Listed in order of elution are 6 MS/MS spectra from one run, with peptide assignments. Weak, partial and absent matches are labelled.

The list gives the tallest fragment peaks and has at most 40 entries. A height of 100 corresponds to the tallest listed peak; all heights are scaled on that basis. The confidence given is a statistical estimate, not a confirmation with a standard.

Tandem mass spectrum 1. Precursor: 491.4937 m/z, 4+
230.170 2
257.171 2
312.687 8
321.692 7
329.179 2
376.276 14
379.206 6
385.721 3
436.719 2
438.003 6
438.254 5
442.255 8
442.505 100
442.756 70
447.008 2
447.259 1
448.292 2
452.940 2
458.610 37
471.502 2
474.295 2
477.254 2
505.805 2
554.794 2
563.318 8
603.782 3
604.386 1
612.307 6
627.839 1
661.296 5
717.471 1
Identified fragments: cleaved tag = 230.170; y2 2+ = 257.171; y3-H2O 2+ = 312.687; y3 2+ = 321.692; y1 = 376.276; y4 2+ = 379.206; y5 2+ = 436.719; b6-H3PO4 2+ = 554.794; b6 2+ = 603.782; b7-H3PO4 2+ = 612.307; b7 2+ = 661.296
What it could be:
* [+229.1629]-LK[+229.1629]GS[+79.9663]S[+79.9663]DDEHK[+229.1629] (confidence 0.99)
From protein: NLI interacting factor-like phosphatase, putative (PF3D7_0515900, Q8I3U9); Organism: Plasmodium falciparum

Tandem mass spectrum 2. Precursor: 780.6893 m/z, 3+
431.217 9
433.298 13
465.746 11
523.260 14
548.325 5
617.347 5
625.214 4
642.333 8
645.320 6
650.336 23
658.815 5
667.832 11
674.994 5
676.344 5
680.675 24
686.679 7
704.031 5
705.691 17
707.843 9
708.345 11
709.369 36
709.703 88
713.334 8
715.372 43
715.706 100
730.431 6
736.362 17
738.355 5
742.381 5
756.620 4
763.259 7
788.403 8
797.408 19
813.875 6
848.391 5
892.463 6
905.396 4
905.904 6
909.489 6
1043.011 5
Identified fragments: y2 = 433.298; b6 2+ = 465.746; b7 2+ = 523.260; y3 = 548.325; y4-H3PO4 = 617.347; b11-H3PO4 2+ = 707.843; b11-H3PO4 2+ iso1 = 708.345; y5-H3PO4 = 730.431; y13-H3PO4 2+ = 813.875; b14-H3PO4 2+ = 905.396; b14-H3PO4 2+ iso1 = 905.904
What it could be:
* [+229.1629]-ERTAQDDNSS[+79.9663]VLS[+79.9663]DGK[+229.1629] (confidence 0.45)
* [+229.1629]-ERTAQDDNS[+79.9663]SVLS[+79.9663]DGK[+229.1629] (confidence 0.45)
The fragments leave the site open.
From protein: 26S proteasome regulatory subunit RPN2, putative (PF3D7_1466300, Q8IKH3); Organism: Plasmodium falciparum

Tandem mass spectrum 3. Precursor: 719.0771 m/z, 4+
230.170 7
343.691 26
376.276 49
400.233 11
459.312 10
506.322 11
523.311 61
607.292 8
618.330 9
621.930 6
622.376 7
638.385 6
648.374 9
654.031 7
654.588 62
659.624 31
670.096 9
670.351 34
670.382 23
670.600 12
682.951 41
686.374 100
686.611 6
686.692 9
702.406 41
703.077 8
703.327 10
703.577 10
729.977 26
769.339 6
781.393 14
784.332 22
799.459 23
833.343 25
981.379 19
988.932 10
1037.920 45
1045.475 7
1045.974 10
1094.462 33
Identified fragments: cleaved tag = 230.170; y3 2+ = 343.691; y1 = 376.276; y4 2+ = 400.233; y2-CH4SO = 459.312; y2 = 523.311; b3 = 607.292; y3-CH4SO = 622.376; b14 3+ = 654.588; y3 = 686.374; p-CH4SO 4+ = 703.077; b4-H2O = 703.327; b16 3+ = 729.977; b17 3+ = 784.332; y4 = 799.459; b18 3+ = 833.343; b14 2+ = 981.379; b15-H3PO4 2+ = 988.932; b15 2+ = 1037.920; b16-H3PO4 2+ = 1045.475; b16-H3PO4 2+ iso1 = 1045.974; b16 2+ = 1094.462
What it could be:
* [+229.1629]-FDDNHS[+79.9663]TTHHDSEEIIYM[+15.9949]K[+229.1629] (confidence 0.45)
* [+229.1629]-FDDNHSTTHHDS[+79.9663]EEIIYM[+15.9949]K[+229.1629] (confidence 0.20)
* [+229.1629]-FDDNHST[+79.9663]THHDSEEIIYM[+15.9949]K[+229.1629] (confidence 0.10)
* [+229.1629]-FDDNHSTT[+79.9663]HHDSEEIIYM[+15.9949]K[+229.1629] (confidence 0.10)
The fragments leave the site open.
From protein: Tyrosine kinase-like protein, putative (PF3D7_0623800, C6KT74); Organism: Plasmodium falciparum

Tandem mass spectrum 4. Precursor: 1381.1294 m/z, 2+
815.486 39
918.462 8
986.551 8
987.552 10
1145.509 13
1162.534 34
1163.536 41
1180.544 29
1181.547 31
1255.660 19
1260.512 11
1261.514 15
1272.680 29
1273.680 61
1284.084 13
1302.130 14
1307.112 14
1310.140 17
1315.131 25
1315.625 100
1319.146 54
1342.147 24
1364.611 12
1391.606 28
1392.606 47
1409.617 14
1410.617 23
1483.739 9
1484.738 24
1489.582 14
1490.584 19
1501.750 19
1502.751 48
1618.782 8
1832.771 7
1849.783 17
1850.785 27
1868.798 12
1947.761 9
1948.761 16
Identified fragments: y4 = 815.486; b6-H3PO4 = 918.462; y6 = 986.551; y6 iso1 = 987.552; b8-H3PO4 = 1162.534; b8-H3PO4 iso1 = 1163.536; y9-NH3 = 1255.660; b8 = 1260.512; b8 iso1 = 1261.514; y9 = 1272.680; b10-H3PO4 = 1391.606; b10-H3PO4 iso1 = 1392.606; y11-H2O = 1483.739; b10 = 1489.582; b10 iso1 = 1490.584; y11 = 1501.750
What it could be:
* [+229.1629]-REGYNS[+79.9663]EDNDNTAGNYYLK[+229.1629] (confidence 0.90)
From protein: Polyadenylate-binding protein-interacting protein 1, putative (PF3D7_1107300, Q8IIS9); Organism: Plasmodium falciparum

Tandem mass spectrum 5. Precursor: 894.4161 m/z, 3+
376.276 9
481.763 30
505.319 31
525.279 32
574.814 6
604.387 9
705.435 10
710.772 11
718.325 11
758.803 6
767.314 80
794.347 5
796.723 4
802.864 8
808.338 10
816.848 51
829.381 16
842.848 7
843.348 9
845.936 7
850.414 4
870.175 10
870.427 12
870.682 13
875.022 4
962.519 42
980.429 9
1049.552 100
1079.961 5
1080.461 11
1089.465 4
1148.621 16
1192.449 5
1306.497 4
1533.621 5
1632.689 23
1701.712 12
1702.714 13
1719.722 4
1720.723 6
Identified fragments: y1 = 376.276; y6 2+ = 481.763; y2 = 505.319; y7 2+ = 525.279; y8 2+ = 574.814; y3 = 604.387; y4 = 705.435; y18 3+ = 794.347; y6 = 962.519; b7-H3PO4 = 980.429; y7 = 1049.552; y8 = 1148.621; b8 = 1192.449; b9 = 1306.497; b11 = 1533.621; b12 = 1632.689; b13-H2O = 1701.712; b13-H2O iso1 = 1702.714; b13 = 1719.722; b13 iso1 = 1720.723
What it could be:
* [+229.1629]-ASS[+79.9663]NES[+79.9663]LNNNLVSPC[+57.0215]TVEK[+229.1629] (confidence 0.45)
* [+229.1629]-AS[+79.9663]SNES[+79.9663]LNNNLVSPC[+57.0215]TVEK[+229.1629] (confidence 0.40)
* [+229.1629]-AS[+79.9663]S[+79.9663]NESLNNNLVSPC[+57.0215]TVEK[+229.1629] (confidence 0.15)
The fragments leave the site open.
From protein: Tyrosine kinase-like protein, putative (PF3D7_0623800, C6KT74); Organism: Plasmodium falciparum

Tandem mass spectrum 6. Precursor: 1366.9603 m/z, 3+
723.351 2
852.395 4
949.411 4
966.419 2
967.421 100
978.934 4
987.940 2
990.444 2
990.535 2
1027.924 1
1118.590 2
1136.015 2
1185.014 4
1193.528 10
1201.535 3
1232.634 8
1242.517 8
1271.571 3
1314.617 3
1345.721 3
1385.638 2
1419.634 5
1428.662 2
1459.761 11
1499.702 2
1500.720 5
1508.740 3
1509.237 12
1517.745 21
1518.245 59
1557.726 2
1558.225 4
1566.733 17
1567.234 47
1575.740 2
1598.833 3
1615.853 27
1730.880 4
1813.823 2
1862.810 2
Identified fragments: b4 = 723.351; b5 = 852.395; b6-H2O = 949.411; b6 = 967.421; b15-H3PO4 2+ = 978.934; y6 = 990.535; b15 2+ = 1027.924; y7 = 1118.590; b18-H3PO4 2+ = 1136.015; b18 2+ = 1185.014; b19-H3PO4 2+ = 1193.528; b8 = 1201.535; y8 = 1232.634; b19 2+ = 1242.517; b21-H3PO4 2+ = 1271.571; b9 = 1314.617; y9 = 1345.721; b10 = 1428.662; y10 = 1459.761; b11 = 1499.702; y25-H3PO4 2+ = 1517.745; y25-H3PO4 2+ iso1 = 1518.245; y25-H2O 2+ = 1557.726; y25-NH3 2+ = 1558.225; y25 2+ = 1566.733; y25 2+ iso1 = 1567.234; y12-NH3 = 1598.833; y12 = 1615.853; y13 = 1730.880
What it could be:
* [+229.1629]-ESNYEDPHLNAC[+57.0215]LS[+79.9663]DSNIDGVNINQNEEELK[+229.1629] (confidence 0.80)
* [+229.1629]-ESNYEDPHLNAC[+57.0215]LSDS[+79.9663]NIDGVNINQNEEELK[+229.1629] (confidence 0.15)
The fragments leave the site open.
From protein: Uncharacterized protein (PF3D7_0822900, Q8IB63); Organism: Plasmodium falciparum

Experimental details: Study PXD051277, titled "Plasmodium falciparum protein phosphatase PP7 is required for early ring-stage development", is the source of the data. Organism(s): Plasmodium falciparum 3D7. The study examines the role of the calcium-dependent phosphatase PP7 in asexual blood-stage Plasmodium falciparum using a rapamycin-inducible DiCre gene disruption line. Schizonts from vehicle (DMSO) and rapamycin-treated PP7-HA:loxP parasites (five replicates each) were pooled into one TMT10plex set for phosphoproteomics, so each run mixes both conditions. The proteins had been digested by trypsin. Instrument used: Orbitrap Eclipse. Fragmentation used: CID.